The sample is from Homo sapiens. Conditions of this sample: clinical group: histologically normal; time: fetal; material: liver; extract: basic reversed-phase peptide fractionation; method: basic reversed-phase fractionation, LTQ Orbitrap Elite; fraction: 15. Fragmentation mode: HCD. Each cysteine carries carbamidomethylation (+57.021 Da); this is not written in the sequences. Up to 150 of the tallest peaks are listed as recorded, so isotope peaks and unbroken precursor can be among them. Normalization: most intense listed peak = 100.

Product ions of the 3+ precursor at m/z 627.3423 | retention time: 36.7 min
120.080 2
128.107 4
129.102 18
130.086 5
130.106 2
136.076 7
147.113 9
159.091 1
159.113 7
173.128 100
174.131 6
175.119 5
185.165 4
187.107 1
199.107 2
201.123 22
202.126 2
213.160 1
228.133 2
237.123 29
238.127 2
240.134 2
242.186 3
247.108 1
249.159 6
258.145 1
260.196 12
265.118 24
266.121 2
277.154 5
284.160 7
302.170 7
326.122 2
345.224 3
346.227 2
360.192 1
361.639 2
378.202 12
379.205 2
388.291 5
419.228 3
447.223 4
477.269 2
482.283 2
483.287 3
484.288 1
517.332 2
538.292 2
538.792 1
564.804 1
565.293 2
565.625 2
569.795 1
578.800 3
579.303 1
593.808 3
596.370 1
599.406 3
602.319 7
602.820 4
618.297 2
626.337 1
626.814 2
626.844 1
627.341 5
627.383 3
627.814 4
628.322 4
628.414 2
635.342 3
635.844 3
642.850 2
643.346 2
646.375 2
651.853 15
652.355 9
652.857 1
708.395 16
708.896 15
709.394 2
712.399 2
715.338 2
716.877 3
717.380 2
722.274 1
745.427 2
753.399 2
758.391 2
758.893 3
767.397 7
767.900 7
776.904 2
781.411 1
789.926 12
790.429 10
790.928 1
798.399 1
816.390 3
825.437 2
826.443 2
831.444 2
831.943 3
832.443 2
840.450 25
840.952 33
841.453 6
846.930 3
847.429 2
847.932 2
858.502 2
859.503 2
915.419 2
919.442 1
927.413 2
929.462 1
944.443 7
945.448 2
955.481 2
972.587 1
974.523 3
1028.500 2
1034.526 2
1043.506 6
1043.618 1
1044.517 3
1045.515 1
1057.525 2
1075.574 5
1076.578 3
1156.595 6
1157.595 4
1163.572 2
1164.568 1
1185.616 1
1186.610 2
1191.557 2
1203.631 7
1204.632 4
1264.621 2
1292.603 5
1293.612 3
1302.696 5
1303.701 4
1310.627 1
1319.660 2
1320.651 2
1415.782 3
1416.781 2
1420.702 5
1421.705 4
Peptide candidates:
- SITYLVQTGRDEEKLK: 0.99
Modifications: none
Formula: C82H138N22O28
Share of listed intensity explained: 72%
Bonds covered: 12 of 15
Protein match: Cytoplasmic aconitate hydratase (ACO1, P21399)
Residues: 316-331
Annotation: 147.113 [y1], 260.196 [y2], 388.291 [y3], 517.332 [y4], 646.375 [y5], 974.523 [y8], 1075.574 [y9], 538.292 [y9++], 1203.631 [y10], 602.319 [y10++], 1302.696 [y11], 651.853 [y11++], 1415.782 [y12], 708.395 [y12++], 789.926 [y13++], 840.450 [y14++], 201.123 [b2], 302.170 [b3], 129.102 [y1-H2O], 130.086 [y1-NH3], 242.186 [y2-H2O], 1185.616 [y10-H2O], 1186.610 [y10-NH3], 593.808 [y10-NH3++], 642.850 [y11-H2O++], 781.411 [y13-NH3++], 831.444 [y14-H2O++], 831.943 [y14-NH3++], 284.160 [b3-H2O], 447.223 [b4-H2O], 173.128 [a2], 627.341 [precursor+++], 185.165 [internal LV-CO], 213.160 [internal LV], 228.133 [internal VQ], 237.123 [internal TY-CO], 240.134 [internal EK-H2O], 247.108 [internal TY-H2O], 249.159 [internal YL-CO], 258.145 [internal EK], 265.118 [internal TY], 277.154 [internal YL], 360.192 [internal ITY-H2O], 378.202 [internal ITY], 477.269 [internal TYLV], 136.076 [Imm-Y], 130.106 [y1-H2O iso1], 174.131 [a2 iso1], 202.126 [b2 iso1], 238.127 [internal TY-CO iso1], 266.121 [internal TY iso1], 379.205 [internal ITY iso1], 538.792 [y9++ iso1], 602.820 [y10++ iso1], 643.346 [y11-H2O++ iso1], 652.355 [y11++ iso1], 652.857 [y11++ iso2], 708.896 [y12++ iso1], 709.394 [y12++ iso2], 790.429 [y13++ iso1], 790.928 [y13++ iso2], 832.443 [y14-NH3++ iso1], 840.952 [y14++ iso1], 841.453 [y14++ iso2], 1076.578 [y9 iso1], 1204.632 [y10 iso1], 1303.701 [y11 iso1], 1416.781 [y12 iso1]